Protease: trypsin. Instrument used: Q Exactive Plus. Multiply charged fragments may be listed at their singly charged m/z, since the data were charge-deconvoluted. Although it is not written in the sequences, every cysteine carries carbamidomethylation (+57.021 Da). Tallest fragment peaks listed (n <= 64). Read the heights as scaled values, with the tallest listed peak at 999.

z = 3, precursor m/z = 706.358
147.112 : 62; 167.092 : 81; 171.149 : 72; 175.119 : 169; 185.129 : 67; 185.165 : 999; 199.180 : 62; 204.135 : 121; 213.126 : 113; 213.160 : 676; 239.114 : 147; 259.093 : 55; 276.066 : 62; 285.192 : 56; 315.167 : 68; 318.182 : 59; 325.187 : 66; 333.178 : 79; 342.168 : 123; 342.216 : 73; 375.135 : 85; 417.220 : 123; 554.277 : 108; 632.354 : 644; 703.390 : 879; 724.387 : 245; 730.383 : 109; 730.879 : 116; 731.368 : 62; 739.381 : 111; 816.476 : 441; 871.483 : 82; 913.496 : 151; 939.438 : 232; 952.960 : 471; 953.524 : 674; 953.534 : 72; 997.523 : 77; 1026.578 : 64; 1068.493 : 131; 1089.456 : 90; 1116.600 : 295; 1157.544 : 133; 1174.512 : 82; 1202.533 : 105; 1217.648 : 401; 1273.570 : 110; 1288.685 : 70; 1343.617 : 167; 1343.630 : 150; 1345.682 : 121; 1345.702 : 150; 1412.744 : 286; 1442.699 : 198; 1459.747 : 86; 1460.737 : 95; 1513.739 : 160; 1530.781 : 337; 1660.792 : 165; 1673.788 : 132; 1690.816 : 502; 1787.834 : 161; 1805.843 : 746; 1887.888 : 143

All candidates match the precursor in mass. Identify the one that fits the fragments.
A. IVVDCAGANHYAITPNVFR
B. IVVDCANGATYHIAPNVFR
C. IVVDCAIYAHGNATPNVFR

B, IVVDCANGATYHIAPNVFR. Matched ions (b and y): 10 for A, 16 for B and 9 for C.

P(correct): 0.99
Ion assignments:
ion	m/z
y1+	175.119
y5+	632.354
y6+	703.390
y7+	816.476
y8+	953.534
y9+	1116.600
y10+	1217.648
y11+	1288.685
y12+	1345.702
y13+	1459.747
y13++	730.383
y14+	1530.781
y15+	1690.816
y16+	1805.843
y17++	952.960
b2+	213.160
y15-NH3+	1673.788
y16-H2O+	1787.834
y17-NH3+	1887.888
a2+	185.165
internal-IA	185.129
internal-DC	276.066
internal-VDC	375.135
y13++ 13C	730.879